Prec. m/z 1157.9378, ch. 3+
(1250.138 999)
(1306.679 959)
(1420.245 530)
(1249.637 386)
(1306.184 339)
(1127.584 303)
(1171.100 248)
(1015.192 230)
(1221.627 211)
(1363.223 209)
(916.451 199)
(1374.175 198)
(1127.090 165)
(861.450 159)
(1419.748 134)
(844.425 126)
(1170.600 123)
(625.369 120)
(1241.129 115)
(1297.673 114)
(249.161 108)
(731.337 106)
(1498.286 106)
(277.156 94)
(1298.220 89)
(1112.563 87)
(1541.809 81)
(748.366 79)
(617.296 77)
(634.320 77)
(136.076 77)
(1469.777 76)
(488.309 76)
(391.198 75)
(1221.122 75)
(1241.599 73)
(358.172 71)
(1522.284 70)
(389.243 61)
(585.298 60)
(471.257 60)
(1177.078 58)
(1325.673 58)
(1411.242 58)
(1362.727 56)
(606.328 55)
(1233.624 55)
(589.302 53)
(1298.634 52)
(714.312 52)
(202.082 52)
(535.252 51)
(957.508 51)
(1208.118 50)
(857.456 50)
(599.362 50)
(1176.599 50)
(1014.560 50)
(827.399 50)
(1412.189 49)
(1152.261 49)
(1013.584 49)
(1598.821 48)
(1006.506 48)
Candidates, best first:
- LYNSGVNILGTSPQSIDLAEDRDQFIHVLEK (confidence 0.99)
Chemical formula: C153H243N41O51 | Explained intensity: 67% | Measured neutral mass: 3470.792 Da
Fragment annotation:
389.243  y3
488.309  y4
625.369  y5
1013.584  y8
1127.090  y19++
1170.600  y20++
1221.122  y21++
1249.637  y22++
1306.184  y23++
1362.727  y24++
1419.748  y25++
277.156  b2
391.198  b3
535.252  b5
634.320  b6
748.366  b7
861.450  b8
1598.821  b29++
1241.129  y22-NH3++
1297.673  y23-NH3++
1411.242  y25-NH3++
617.296  b6-NH3
731.337  b7-NH3
844.425  b8-NH3
957.508  b9-NH3
249.161  a2
606.328  a6
1152.261  p-NH3+++
358.172  int NSGV
136.076  immonium Y
1127.584  y19++ 13C
1171.100  y20++ 13C
1221.627  y21++ 13C
1250.138  y22++ 13C
1306.679  y23++ 13C

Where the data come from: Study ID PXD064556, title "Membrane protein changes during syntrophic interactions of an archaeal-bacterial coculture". Organisms in this study: Nitratidesulfovibrio vulgaris str. Hildenborough and Methanococcus maripaludis S2. The sample: treatment: monoculture; material: whole cells; medium: CCMA medium, anaerobic, 37 °C; time: stationary phase. Digestion was done with trypsin. Fragmentation was carried out by HCD, with Orbitrap Exploris 480 as the instrument.